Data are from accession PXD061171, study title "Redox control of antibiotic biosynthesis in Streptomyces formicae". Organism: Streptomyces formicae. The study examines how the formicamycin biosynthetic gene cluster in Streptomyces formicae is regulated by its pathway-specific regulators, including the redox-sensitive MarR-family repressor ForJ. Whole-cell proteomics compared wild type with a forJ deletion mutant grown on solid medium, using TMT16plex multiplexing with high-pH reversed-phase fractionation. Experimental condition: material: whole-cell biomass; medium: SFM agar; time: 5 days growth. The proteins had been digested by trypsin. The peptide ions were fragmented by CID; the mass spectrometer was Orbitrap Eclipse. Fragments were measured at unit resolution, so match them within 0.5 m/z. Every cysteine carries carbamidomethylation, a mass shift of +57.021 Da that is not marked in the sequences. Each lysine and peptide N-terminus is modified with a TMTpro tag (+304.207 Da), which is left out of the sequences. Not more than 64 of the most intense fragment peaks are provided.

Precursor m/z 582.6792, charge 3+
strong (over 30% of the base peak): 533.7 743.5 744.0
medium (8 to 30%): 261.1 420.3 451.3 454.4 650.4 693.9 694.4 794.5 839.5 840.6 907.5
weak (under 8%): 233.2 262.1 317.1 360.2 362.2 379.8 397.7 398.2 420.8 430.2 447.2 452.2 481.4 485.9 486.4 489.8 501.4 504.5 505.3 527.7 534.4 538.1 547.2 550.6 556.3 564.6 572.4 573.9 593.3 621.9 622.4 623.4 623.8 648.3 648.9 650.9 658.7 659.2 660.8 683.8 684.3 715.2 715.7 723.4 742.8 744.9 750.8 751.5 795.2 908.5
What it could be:
1) EAFAAIPAVAALAAR (probable)
PTMs: only the fixed ones
Monoisotopic mass: 1745.0160 Da
Precursor mass error: -0.2 ppm
Matched intensity: 17%
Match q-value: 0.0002
Protein: Transcriptional regulator, TetR family (KY5_3507, A0A291QAM5)
Residues: 208-222
Peak annotations: 317.1 -> y3, 420.3 -> y9++, 430.2 -> y4, 454.4 -> b6++, 501.4 -> y5, 505.3 -> b2, 572.4 -> y6, 723.4 -> b4, 794.5 -> b5, 839.5 -> y9, 840.6 -> y9 isotope, 907.5 -> b6, 908.5 -> b6 isotope